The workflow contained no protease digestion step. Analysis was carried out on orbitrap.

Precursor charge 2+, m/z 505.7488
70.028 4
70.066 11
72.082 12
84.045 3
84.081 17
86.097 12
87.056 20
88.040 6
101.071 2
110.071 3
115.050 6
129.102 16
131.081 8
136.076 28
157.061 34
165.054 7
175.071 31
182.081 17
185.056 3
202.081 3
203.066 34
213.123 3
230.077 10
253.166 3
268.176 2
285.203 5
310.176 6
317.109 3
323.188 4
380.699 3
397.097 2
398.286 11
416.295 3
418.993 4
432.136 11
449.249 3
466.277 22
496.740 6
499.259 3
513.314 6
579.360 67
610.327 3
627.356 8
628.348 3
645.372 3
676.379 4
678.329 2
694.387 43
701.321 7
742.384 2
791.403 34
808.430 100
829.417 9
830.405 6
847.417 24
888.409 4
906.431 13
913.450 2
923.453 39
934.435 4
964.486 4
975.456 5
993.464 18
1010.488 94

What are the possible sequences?
SDNDIRKY (confident, 99%)

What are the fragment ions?
84.081: Imm-K-NH3; 86.097: Imm-L/I; 87.056: Imm-N; 88.040: Imm-D; 136.076: Imm-Y; 175.071: a2; 182.081: y1; 185.056: b2-H2O; 202.081: internal-DN-CO; 203.066: b2; 230.077: internal-DN; 285.203: internal-RK; 310.176: y2; 317.109: b3; 398.286: internal-IRK; 432.136: b4; 449.249: y3-NH3; 466.277: y3; 496.740: precursor-H2O 2+; 499.259: internal-NDIR; 513.314: internal-DIRK; 579.360: y4; 676.379: y5-H2O; 694.387: y5; 701.321: b6; 791.403: y6-NH3; 808.430: y6; 829.417: b7; 906.431: y7-NH3; 923.453: y7; 1010.488: precursor